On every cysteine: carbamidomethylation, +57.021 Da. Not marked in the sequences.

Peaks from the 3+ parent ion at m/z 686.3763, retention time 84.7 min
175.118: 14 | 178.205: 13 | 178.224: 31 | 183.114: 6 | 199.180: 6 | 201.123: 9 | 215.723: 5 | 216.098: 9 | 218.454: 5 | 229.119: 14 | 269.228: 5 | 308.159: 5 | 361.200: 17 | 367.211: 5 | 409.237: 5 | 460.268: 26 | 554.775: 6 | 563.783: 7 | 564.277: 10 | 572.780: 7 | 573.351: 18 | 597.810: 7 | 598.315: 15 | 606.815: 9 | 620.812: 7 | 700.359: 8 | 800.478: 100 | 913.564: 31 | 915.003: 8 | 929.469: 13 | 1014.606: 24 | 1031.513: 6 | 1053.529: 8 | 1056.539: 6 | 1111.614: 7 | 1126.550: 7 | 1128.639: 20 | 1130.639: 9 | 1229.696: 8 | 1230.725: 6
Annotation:
- 175.118: y1 +R
- 361.200: y2 +W
- 460.268: y3 +V
- 573.351: y4 +L
- 800.478: y6 +LN
- 913.564: y7 +L
- 1014.606: y8 +T
- 1128.639: y9 +N
- 1229.696: y10 +T
- 915.003: y14(2+)
- 229.119: b2 +LD
- 700.359: b5 +TK[GG]Q
- 929.469: b7 +QT
- 572.780: b9(2+) +NT
- 1111.614: y9-NH3
- 1126.550: b9-H2O
- 563.783: b9-H2O(2+)
- 564.277: b9-NH3(2+)
- 620.812: b10-NH3(2+)
- 201.123: a2
- 216.098: internal TN
Peptide matches:
#1 LDTK[GG]QQTNTLLNLVWR (99%)
Mods: a diglycine remnant of ubiquitin on K4
Molecular formula: C90H149N27O28
Share of listed intensity explained: 70%
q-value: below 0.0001
Observed mass: 2056.107 Da

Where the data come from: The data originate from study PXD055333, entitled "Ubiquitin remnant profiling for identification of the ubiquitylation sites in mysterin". Sample organism: Homo sapiens. Recorded for this sample: strain: HEK293T; material: cells; genotype: mysterin RING finger mutant (H4014N) overexpression; extract: K-ε-GG ubiquitin remnant peptide enrichment. The protease here was trypsin. Fragmentation by HCD; spectra measured on Orbitrap Fusion Lumos.